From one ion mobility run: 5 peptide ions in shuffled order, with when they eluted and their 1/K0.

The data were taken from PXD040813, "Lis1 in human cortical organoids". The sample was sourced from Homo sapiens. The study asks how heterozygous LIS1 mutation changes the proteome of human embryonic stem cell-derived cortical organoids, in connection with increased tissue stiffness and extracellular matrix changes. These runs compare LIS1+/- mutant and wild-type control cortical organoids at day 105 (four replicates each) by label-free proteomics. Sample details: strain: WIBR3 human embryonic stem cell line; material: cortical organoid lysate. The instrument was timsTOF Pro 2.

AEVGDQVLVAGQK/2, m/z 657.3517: 30.8 min, 1/K0 0.912
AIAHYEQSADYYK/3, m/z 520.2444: 22.9 min, 1/K0 0.780
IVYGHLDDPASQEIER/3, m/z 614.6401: 40.3 min, 1/K0 0.811
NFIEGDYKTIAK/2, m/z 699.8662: 36.2 min, 1/K0 0.966
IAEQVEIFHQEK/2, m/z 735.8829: 34.4 min, 1/K0 0.996